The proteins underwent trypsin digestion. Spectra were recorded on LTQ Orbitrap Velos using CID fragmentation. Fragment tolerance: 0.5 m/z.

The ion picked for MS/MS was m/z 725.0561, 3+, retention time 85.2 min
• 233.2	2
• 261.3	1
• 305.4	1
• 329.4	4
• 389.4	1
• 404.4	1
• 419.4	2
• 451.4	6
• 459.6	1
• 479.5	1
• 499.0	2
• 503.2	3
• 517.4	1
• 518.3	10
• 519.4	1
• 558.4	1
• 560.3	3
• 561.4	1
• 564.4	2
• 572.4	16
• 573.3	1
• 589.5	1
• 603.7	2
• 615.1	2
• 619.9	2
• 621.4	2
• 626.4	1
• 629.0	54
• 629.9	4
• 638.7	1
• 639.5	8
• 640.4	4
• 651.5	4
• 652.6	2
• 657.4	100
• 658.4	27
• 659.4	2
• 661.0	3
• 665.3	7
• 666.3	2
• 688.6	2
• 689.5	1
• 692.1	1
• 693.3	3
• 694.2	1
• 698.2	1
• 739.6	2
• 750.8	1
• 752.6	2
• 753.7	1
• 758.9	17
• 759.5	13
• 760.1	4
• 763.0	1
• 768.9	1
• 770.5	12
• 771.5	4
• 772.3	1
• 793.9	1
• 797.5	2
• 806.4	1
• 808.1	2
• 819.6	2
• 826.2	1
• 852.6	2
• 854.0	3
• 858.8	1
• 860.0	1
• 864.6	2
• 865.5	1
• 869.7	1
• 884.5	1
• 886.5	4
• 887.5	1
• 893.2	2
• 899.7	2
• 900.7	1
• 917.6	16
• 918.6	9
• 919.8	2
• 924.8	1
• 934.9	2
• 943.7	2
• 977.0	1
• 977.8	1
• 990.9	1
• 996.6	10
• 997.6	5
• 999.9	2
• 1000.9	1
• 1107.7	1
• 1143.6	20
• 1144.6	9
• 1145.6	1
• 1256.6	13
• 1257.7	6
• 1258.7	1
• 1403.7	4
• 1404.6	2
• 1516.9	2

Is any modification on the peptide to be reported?
Yes. Modification list: an iTRAQ 8-plex tag on the N-terminus.

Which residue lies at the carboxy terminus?
Arginine, i.e. R.

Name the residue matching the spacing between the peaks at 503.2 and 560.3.
Measured gap 57.1 versus residue mass 57.0: a match to glycine (G).

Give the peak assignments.
- 503.2: y4
- 560.3: y5 +G
- 657.4: y6 +P
- 329.4: y6++
- 770.5: y7 +L
- 917.6: y8 +F
- 419.4: b1 +(itraq8)-N
- 518.3: b2 +V
- 996.6: b6
- 1143.6: b7 +F
- 572.4: b7++
- 1256.6: b8 +I
- 629.0: b8++
- 1403.7: b9 +F
- 758.9: b10++ +L
- 893.2: b13++ +PGN
- 639.5: y6-H2O
- 619.9: b8-H2O++
- 693.3: b9-H2O++
- 519.4: b2 M+1
- 561.4: y5 M+1
- 658.4: y6 M+1
- 771.5: y7 M+1
- 918.6: y8 M+1
- 997.6: b6 M+1
- 1144.6: b7 M+1
- 1257.7: b8 M+1
- 1404.6: b9 M+1

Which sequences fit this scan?
  (itraq8)-NVFSDEFIFLPGNTLR (confident, 99%)

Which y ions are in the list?
y4, y5, y6, y7 and y8.

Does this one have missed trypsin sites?
None.

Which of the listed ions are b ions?
b1, b2, b6, b7, b8, b9, b10 and b13.

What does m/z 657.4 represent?
m/z 657.4 is due to y6, that is, the last 6 residues (PGNTLR), charge 1+.